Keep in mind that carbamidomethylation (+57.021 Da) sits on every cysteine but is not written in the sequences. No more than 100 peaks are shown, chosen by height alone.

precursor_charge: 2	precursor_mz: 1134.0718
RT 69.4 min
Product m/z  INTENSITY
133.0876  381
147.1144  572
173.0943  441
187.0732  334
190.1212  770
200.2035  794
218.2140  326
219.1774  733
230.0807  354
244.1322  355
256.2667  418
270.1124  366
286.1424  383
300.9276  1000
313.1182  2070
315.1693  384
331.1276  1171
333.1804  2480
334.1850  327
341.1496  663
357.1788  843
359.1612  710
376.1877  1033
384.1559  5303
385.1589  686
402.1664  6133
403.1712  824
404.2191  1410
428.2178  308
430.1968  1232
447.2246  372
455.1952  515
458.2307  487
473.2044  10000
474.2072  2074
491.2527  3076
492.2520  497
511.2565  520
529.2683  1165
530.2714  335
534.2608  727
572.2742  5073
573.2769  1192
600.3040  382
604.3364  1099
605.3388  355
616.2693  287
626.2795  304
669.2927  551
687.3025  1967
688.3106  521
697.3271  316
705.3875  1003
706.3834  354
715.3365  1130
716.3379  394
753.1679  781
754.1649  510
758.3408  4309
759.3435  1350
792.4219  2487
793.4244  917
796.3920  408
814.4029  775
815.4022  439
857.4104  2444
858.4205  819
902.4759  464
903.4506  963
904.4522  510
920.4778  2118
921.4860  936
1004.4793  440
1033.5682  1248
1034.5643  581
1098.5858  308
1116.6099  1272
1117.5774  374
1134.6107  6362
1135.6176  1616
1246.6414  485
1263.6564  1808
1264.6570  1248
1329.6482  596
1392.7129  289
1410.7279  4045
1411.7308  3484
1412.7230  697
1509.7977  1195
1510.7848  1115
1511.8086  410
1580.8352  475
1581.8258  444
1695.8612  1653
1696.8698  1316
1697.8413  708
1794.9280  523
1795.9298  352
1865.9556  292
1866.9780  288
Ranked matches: {"(+43.01)-DATAAVDAVFETIQSTLSAGEK": "strong, 90%"}
Modified residues: carbamylation on the N-terminus
Monoisotopic mass: 2266.0965 Da
Intensity explained: 76%
Backbone bonds with an ion: 18 of 21
Protein: DNA-binding protein HU (CKN69_10455, A0A2R8A0F1)
Taxon: Carnobacterium divergens
Observed mass: 2266.129 Da
Ions assigned:
- y1, 147.1144
- int. AT, 173.0943
- int. DA, 187.0732
- b2, 230.0807
- int. ATA, 244.1322
- int. AVD, 286.1424
- b3-H2O, 313.1182
- y3-H2O, 315.1693
- b3, 331.1276
- y3, 333.1804
- y3 M+1, 334.1850
- int. AAVD, 357.1788
- b4-H2O, 384.1559
- b4-H2O M+1, 385.1589
- b4, 402.1664
- b4 M+1, 403.1712
- y4, 404.2191
- b5-H2O, 455.1952
- b5, 473.2044
- b5 M+1, 474.2072
- y5, 491.2527
- y5 M+1, 492.2520
- b6, 572.2742
- b6 M+1, 573.2769
- y6, 604.3364
- y6 M+1, 605.3388
- b7-H2O, 669.2927
- b7, 687.3025
- b7 M+1, 688.3106
- y7, 705.3875
- b8, 758.3408
- b8 M+1, 759.3435
- y8, 792.4219
- y8 M+1, 793.4244
- b9, 857.4104
- b9 M+1, 858.4205
- y9-H2O, 902.4759
- y9-NH3, 903.4506
- y9-NH3 M+1, 904.4522
- y9, 920.4778
- y9 M+1, 921.4860
- b10, 1004.4793
- y10, 1033.5682
- y10 M+1, 1034.5643
- y11-H2O, 1116.6099
- y11-NH3, 1117.5774
- y12-NH3, 1246.6414
- y12, 1263.6564
- y12 M+1, 1264.6570
- b13-H2O, 1329.6482
- y13-H2O, 1392.7129
- y13, 1410.7279
- y13 M+1, 1411.7308
- y13 M+2, 1412.7230
- y14, 1509.7977
- y15, 1580.8352
- y15 M+1, 1581.8258
- y16, 1695.8612
- y16 M+1, 1696.8698
- y17, 1794.9280
- y17 M+1, 1795.9298
- y18, 1865.9556

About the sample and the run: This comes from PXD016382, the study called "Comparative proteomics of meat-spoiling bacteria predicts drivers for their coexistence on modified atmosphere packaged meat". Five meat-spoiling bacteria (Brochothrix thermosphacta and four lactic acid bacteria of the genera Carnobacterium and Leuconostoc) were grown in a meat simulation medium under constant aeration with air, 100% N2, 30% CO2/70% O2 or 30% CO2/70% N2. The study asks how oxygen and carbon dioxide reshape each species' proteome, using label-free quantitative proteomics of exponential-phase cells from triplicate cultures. Conditions of this sample: material: bacterial cells; medium: meat simulation medium; time: exponential growth phase. Digest: trypsin. Peptides were fragmented with HCD and the spectra were recorded on Q Exactive HF-X.